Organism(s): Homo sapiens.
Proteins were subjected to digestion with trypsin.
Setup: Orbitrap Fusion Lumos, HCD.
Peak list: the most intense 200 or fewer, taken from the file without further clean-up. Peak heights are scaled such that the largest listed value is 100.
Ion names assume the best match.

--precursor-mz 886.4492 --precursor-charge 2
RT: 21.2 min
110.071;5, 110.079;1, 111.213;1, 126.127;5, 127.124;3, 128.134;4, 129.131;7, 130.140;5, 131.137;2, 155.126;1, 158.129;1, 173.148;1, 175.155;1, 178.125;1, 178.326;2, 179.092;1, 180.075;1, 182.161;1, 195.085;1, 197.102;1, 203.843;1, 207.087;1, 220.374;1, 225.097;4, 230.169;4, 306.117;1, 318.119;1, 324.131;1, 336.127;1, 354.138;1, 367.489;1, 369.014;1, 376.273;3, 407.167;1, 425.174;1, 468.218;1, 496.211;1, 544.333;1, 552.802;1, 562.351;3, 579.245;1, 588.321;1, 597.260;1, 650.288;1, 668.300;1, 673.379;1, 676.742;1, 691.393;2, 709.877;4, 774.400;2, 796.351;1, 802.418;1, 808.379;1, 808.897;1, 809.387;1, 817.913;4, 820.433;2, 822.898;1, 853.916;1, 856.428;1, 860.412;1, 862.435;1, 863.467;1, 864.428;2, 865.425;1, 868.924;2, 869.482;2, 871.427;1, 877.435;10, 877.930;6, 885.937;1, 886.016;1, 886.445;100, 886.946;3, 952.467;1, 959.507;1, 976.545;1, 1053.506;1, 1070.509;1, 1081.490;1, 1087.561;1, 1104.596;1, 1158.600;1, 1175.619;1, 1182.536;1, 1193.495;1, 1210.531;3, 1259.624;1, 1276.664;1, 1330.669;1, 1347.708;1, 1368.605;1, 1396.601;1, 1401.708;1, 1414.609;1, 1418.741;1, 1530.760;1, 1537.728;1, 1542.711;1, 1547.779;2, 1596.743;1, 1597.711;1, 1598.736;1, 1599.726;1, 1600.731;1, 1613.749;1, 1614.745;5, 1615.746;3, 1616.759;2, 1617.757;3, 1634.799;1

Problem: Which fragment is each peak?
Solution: 376.273 is y1, 562.351 is y2, 691.393 is y3, 820.433 is y4, 976.545 is y5, 1104.596 is y6, 552.802 is y6^2+, 1175.619 is y7, 588.321 is y7^2+, 1276.664 is y8, 1347.708 is y9, 1418.741 is y10, 709.877 is y10^2+, 1547.779 is y11, 774.400 is y11^2+, 1634.799 is y12, 817.913 is y12^2+, 225.097 is b2, 354.138 is b3, 425.174 is b4, 496.211 is b5, 597.260 is b6, 668.300 is b7, 796.351 is b8, 952.467 is b9, 1081.490 is b10, 1210.531 is b11, 1396.601 is b12, 673.379 is y3-H2O, 802.418 is y4-H2O, 959.507 is y5-NH3, 1087.561 is y6-NH3, 1158.600 is y7-NH3, 1259.624 is y8-NH3, 1330.669 is y9-NH3, 1401.708 is y10-NH3, 1530.760 is y11-NH3, 808.897 is y12-H2O^2+, 809.387 is y12-NH3^2+, 207.087 is b2-H2O, 336.127 is b3-H2O, 407.167 is b4-H2O, 579.245 is b6-H2O, 650.288 is b7-H2O, 468.218 is b9-NH3^2+, 1193.495 is b11-NH3, 197.102 is a2, 1182.536 is a11, 877.435 is p-H2O^2+, 886.445 is p^2+, 110.071 is imm. H, 230.169 is whole tag, 126.127 is reporter ion, 127.124 is reporter ion, 128.134 is reporter ion, 129.131 is reporter ion, 130.140 is reporter ion, 131.137 is reporter ion, 877.930 is p-H2O^2+ M+1, 886.946 is p^2+ M+1

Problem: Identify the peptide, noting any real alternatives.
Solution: HSEAATAQREEWK[TMT6plex] (prob. 99%)

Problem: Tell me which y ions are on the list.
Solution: y1, y2, y3, y4, y5, y6, y7, y8, y9, y10, y11 and y12.

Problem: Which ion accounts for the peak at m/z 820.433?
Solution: m/z 820.433 = y4; the last 4 residues (EEWK), charge 1+.

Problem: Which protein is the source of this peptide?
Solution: Heterogeneous nuclear ribonucleoprotein D0 (HNRNPD, Q14103), residues 86 to 98.